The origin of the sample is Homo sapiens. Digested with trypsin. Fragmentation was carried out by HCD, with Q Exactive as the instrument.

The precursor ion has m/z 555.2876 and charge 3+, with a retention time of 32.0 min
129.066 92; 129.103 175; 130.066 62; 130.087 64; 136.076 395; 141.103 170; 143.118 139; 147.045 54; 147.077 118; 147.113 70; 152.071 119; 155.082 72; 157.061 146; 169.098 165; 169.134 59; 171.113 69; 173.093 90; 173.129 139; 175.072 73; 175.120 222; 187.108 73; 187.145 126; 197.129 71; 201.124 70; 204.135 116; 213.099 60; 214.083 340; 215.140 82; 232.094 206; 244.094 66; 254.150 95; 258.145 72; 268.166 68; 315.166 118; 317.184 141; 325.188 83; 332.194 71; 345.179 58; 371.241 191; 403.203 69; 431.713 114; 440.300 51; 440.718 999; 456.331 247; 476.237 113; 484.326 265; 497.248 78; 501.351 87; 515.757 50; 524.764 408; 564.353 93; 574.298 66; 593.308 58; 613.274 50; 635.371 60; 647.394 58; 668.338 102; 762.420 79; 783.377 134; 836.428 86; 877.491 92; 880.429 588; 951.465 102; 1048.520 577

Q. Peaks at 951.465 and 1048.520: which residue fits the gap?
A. A gap of 97.055 fits proline (P), residue mass 97.053.

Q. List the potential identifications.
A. SSGLATVPAPGLERDHG (99%)

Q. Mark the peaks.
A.
141.103  int PA-CO
143.118  int GL-CO
147.077  a2
155.082  int PG
157.061  b2-H2O
169.098  int PA
169.134  int VP-CO
171.113  int GL
173.093  int AT
173.129  int TV-CO
175.072  b2
197.129  int VP
201.124  int TV
213.099  y2
214.083  b3-H2O
232.094  b3
258.145  int SGL
268.166  int VPA
317.184  a4
345.179  b4
431.713  y8-H2O(2+)
440.718  y8(2+)
476.237  y9(2+)
515.757  y10-H2O(2+)
524.764  y10(2+)
574.298  y11(2+)
613.274  y5
668.338  int PGLERD
783.377  y7
880.429  y8
951.465  y9
1048.520  y10

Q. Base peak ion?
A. m/z 440.718 is assigned as y8(2+), that is, the last 8 residues (PGLERDHG), charge 2+.